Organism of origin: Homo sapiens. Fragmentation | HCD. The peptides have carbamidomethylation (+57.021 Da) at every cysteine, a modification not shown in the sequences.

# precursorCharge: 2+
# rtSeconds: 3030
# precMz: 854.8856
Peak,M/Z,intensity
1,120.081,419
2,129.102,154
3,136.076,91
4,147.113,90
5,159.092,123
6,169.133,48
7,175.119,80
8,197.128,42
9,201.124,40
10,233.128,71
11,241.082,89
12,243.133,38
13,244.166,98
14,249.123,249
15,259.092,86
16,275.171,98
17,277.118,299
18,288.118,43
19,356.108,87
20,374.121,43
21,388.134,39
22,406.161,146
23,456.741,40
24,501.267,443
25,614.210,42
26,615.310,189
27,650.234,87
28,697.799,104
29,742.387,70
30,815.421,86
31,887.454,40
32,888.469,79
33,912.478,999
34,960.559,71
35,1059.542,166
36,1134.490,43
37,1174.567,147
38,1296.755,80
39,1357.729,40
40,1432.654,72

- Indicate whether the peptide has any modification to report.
  No reportable modification.

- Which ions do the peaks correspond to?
  imm(F): 120.081
y1-H2O: 129.102
y1: 147.113
internal SL: 201.124
internal EE-H2O: 241.082
a2: 249.123
internal EE: 259.092
y3: 275.171
b2: 277.118
internal EED-H2O: 356.108
internal EED: 374.121
internal EEE: 388.134
b3: 406.161
y9 2+: 456.741
y5: 501.267
y6: 615.310
b5: 650.234
y8: 815.421
y9: 912.478
y10: 1059.542
y11: 1174.567
y13: 1432.654

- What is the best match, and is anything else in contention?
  {"FEEEDFPSLNPEAGK": "very high"}

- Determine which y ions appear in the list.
  y1, y3, y5, y6, y8, y9, y10, y11 and y13.

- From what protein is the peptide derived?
  Vasculin-like protein 1 (GPBP1L1, Q9HC44), residues 154 to 168.